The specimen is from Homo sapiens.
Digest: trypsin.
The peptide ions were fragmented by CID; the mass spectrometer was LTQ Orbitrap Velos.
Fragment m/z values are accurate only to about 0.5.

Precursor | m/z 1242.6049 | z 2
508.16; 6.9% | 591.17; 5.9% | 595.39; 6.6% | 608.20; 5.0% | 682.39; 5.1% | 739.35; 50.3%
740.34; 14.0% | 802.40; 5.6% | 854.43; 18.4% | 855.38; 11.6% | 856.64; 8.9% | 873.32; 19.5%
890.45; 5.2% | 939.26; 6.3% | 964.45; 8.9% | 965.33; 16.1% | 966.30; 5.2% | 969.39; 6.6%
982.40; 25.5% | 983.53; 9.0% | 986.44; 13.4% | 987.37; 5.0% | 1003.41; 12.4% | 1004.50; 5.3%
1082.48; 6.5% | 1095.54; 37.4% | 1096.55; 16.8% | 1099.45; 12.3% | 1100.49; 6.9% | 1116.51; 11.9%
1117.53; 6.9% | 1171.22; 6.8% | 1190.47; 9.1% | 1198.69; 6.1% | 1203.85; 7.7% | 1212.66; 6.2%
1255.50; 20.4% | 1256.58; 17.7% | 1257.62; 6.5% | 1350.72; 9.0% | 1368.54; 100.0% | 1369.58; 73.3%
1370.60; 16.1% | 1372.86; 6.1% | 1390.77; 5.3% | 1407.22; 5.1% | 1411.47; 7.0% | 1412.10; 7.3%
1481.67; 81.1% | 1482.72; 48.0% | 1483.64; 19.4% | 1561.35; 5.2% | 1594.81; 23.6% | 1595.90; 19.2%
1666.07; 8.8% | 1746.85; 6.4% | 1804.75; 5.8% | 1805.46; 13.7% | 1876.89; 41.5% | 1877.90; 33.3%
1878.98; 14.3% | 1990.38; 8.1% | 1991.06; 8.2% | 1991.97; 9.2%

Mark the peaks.
591.17 b5-NH3+, 595.39 y5+, 608.20 b5+, 682.39 y6+, 739.35 y7+, 740.34 y7+ 13C, 802.40 b7-NH3+, 854.43 y8+, 855.38 y8+ 13C, 873.32 b8-NH3+, 964.45 y9-H2O+, 965.33 y9-NH3+, 966.30 y9-NH3+ 13C, 982.40 y9+, 983.53 y9+ 13C, 986.44 b9-NH3+, 987.37 b9-NH3+ 13C, 1003.41 b9+, 1004.50 b9+ 13C, 1095.54 y10+, 1096.55 y10+ 13C, 1099.45 b10-NH3+, 1100.49 b10-NH3+ 13C, 1116.51 b10+, 1117.53 b10+ 13C, 1212.66 b11-NH3+, 1255.50 y11+, 1256.58 y11+ 13C, 1368.54 y12+, 1369.58 y12+ 13C, 1481.67 y13+, 1482.72 y13+ 13C, 1594.81 y14+, 1595.90 y14+ 13C, 1876.89 y17+, 1877.90 y17+ 13C, 1991.06 y18+, 1991.97 y18+ 13C

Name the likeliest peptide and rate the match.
{"AYMQNPNAIILC[Carbamidomethyl]IQDGSVDAER[Label:13C(6)]": 0.99}

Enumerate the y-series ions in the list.
y5, y6, y7, y8, y9, y10, y11, y12, y13, y14, y17 and y18.

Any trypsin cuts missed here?
None.